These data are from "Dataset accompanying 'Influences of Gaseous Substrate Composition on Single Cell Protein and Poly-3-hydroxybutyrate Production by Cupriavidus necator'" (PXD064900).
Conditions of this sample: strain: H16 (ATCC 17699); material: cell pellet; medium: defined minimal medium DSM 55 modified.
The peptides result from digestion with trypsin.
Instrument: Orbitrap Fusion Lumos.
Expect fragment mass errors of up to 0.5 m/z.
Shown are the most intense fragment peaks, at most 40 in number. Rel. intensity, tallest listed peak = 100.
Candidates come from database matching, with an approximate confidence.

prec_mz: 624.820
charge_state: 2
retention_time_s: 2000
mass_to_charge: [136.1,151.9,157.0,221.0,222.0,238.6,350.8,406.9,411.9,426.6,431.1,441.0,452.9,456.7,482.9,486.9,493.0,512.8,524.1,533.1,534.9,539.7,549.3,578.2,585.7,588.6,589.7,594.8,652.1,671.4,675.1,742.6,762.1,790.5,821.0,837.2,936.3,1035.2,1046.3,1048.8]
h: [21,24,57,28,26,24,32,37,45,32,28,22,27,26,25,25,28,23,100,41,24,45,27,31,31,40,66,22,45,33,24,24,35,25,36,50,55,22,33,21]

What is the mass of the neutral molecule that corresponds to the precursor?
M = (m/z − 1.00728) × 2 = 1247.625 Da.

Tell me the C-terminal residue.
That is arginine (R).

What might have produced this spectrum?
ALQDKDFQQR (prob. 99%)

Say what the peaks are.
mz,ion
157.0,a(2)
431.1,y(3)
533.1,y(8)++
578.2,y(4)
589.7,y(9)++
671.4,b(6)
821.0,y(6)
936.3,y(7)